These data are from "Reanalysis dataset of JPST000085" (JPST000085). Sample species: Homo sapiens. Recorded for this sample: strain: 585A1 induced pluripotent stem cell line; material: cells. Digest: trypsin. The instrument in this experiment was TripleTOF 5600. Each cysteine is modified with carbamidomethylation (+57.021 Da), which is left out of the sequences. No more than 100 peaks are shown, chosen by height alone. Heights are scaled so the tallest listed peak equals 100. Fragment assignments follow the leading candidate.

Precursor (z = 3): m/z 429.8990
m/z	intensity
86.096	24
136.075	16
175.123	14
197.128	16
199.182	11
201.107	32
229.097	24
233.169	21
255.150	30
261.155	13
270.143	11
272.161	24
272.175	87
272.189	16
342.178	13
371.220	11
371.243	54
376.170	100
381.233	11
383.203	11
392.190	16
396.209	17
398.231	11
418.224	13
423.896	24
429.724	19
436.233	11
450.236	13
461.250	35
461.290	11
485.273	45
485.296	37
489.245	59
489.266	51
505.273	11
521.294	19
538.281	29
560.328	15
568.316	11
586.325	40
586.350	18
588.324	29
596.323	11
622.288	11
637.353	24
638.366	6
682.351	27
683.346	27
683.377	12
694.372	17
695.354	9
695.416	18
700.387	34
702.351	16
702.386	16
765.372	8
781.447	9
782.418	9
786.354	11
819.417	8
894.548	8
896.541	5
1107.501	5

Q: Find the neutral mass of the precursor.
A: Multiplying (m/z − 1.00728) by 3 gives a neutral mass of 1286.675 Da.

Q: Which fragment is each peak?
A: b3 (376.170); y2 (272.175); b4 (489.245); y3 (371.243); y4 (485.273); y5 (586.325); y6 (700.387); a2 (201.107); y2-NH3 (255.150); b5 (588.324); y6-H2O (682.351); y6-NH3 (683.346); parent-H2O^3+ (423.896); L/I immonium (86.096); b2 (229.097); y9-H2O^2+ (521.294); int. VP (197.128); b6 (702.351); a5 (560.328); y6-NH3^2+ (342.178); y5-H2O (568.316); y7-NH3 (782.418); y7-H2O (781.447)

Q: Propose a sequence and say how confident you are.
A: PMFIVNTNVPR, near certain

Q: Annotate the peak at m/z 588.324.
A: The ion observed at m/z 588.324 is b5. It represents the first 5 residues (PMFIV), charge 1+.

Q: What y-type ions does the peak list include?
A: y2, y3, y4, y5 and y6.

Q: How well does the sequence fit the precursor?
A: Taking 429.9008 as the calculated m/z, the error equals -4.2 ppm.

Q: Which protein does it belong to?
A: Macrophage migration inhibitory factor (MIF, P14174), residues 2 to 12.